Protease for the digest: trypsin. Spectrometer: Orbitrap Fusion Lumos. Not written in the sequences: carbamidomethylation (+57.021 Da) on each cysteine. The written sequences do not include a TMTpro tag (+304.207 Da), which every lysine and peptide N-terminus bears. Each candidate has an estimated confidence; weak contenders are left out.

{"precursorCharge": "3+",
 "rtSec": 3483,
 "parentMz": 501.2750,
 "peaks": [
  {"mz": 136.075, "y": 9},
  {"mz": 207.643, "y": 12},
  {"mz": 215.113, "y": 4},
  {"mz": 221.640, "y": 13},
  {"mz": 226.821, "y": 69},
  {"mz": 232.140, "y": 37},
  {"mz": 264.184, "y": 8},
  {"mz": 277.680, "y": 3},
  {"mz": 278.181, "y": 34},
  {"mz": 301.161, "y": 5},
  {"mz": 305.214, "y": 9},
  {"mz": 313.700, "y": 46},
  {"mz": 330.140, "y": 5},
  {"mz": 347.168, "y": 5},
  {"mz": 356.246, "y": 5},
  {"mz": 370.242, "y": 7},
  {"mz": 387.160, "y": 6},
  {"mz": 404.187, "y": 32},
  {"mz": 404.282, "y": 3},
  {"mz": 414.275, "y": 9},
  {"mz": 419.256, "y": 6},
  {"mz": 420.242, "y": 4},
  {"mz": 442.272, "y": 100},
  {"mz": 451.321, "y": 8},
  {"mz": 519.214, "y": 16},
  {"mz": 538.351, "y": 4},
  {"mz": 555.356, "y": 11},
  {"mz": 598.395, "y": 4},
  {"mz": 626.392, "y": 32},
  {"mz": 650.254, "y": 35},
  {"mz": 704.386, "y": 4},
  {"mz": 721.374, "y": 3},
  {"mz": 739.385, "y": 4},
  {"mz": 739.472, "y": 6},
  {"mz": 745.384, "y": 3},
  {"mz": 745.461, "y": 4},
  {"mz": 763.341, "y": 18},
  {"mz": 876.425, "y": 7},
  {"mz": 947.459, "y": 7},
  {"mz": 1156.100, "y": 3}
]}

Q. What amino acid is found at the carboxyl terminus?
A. Arginine, symbol R.

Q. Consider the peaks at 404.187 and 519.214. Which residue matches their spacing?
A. gap=115.027; residue=aspartate (D); residue mass=115.027

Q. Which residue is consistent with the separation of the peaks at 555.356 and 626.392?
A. For a gap of 71.036, the match is alanine (A), with residue mass 71.037.

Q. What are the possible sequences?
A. HIAIIMDGN[Deamidated]GR, 99%

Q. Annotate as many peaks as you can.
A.
mz,ion
442.272,b1
313.700,b3^2+
232.140,y2
650.254,y6
278.181,b2^2+
626.392,b3
404.187,y4
763.341,y7
519.214,y5
221.640,b1^2+
555.356,b2
305.214,intact tag
414.275,a1
370.242,b4^2+
947.459,y9
876.425,y8
739.472,b4
387.160,y4-17
347.168,y3
330.140,y3-17
598.395,a3
215.113,y2-17